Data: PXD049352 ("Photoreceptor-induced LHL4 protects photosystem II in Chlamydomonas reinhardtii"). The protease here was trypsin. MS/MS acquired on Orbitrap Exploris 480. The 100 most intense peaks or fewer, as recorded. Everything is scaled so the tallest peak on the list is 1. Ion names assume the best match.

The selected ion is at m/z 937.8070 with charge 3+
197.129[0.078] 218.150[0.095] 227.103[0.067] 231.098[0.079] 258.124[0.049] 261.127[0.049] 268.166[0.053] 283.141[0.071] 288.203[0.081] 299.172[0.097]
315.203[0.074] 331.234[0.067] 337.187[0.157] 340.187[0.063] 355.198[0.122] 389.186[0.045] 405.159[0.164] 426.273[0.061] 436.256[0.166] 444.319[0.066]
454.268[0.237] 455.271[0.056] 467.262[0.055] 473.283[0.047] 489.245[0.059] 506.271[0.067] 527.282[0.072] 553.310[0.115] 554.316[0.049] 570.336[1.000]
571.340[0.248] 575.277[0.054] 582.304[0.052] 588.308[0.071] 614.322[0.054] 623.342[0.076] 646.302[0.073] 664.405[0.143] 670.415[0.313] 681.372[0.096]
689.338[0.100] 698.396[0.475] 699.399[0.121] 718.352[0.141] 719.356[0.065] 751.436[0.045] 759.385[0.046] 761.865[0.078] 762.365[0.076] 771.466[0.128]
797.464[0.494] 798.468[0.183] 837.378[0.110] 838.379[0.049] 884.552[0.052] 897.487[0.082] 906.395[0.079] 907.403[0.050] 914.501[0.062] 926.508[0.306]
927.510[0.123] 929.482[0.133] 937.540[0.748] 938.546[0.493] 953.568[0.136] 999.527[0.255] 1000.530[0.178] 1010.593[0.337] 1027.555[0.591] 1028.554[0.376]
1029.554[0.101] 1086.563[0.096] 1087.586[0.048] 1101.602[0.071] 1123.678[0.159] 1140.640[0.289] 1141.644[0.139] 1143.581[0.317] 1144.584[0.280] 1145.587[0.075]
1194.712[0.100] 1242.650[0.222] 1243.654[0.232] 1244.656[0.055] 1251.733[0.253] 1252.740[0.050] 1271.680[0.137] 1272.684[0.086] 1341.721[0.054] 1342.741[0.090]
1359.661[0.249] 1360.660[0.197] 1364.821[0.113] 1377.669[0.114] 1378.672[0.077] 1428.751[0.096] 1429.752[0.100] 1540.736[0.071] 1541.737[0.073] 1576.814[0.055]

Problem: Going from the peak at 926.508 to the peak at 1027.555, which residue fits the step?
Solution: The separation is 101.047, consistent with threonine (T) at residue mass 101.048.

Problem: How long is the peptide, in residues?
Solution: Residues: 25.

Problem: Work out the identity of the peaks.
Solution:
197.129	b2
231.098	internal-TE
268.166	b3
283.141	internal-QPG
288.203	y2
299.172	internal-GQL
337.187	b4-H2O
355.198	b4
426.273	a5
436.256	b5-H2O
454.268	b5
455.271	y4-H2O
473.283	y4
553.310	y5-NH3
554.316	y5-NH3 isotope
570.336	y5
571.340	y5 isotope
664.405	b7
681.372	y6-NH3
698.396	y6
699.399	y6 isotope
751.436	b8
797.464	y7
798.468	y7 isotope
914.501	b9
926.508	y8
927.510	y8 isotope
1027.555	y9
1028.554	y9 isotope
1029.554	y9 2nd isotope
1140.640	y10
1141.644	y10 isotope
1271.680	y11
1272.684	y11 isotope
1359.661	b13-H2O
1360.660	b13-H2O isotope
1377.669	b13
1378.672	b13 isotope
1540.736	b14
1541.737	b14 isotope

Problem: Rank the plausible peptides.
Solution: VPASVPISYNFDSYMLTEVQPGQLR
P(correct): 99%

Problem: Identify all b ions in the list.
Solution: b2, b3, b4, b5, b7, b8, b9, b13 and b14.

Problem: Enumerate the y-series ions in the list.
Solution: y2, y4, y5, y6, y7, y8, y9, y10 and y11.

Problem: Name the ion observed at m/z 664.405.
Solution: Peak at m/z 664.405, assigned b7: the first 7 residues (VPASVPI), charge 1+.